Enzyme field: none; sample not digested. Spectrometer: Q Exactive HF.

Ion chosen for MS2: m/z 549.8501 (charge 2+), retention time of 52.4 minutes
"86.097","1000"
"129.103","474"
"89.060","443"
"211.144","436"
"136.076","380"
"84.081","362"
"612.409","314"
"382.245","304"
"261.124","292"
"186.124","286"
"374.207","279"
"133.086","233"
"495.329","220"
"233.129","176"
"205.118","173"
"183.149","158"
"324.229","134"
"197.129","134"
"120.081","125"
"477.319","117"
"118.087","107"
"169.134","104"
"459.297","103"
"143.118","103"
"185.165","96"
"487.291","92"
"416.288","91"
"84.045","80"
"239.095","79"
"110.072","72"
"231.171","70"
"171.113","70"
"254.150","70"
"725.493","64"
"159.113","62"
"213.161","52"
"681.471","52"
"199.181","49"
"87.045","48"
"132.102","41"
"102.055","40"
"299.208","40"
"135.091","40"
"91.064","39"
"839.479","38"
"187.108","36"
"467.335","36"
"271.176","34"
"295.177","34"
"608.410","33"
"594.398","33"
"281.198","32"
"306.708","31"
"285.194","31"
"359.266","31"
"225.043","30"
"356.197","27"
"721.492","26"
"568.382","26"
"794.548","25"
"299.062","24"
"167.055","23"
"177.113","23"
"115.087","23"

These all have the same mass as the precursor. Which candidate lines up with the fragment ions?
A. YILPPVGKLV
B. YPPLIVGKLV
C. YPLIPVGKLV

Answer: C

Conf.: confident
Peak labels: 118.087 [y1 +V]; 231.171 [y2 +L]; 359.266 [y3 +K]; 416.288 [y4 +G]; 612.409 [y6 +PV]; 306.708 [y6^2+]; 725.493 [y7 +I]; 261.124 [b2 +YP]; 374.207 [b3 +L]; 487.291 [b4 +I]; 213.161 [y2-H2O]; 356.197 [b3-H2O]; 233.129 [a2]; 459.297 [a4]; 254.150 [PVG internal]; 285.194 [VGK internal]; 299.208 [GKL internal]; 324.229 [PLI internal]; 382.245 [PVGK internal]; 495.329 [PVGKL internal]; 84.081 [K-NH3 immonium]; 86.097 [L/I immonium]; 136.076 [Y immonium]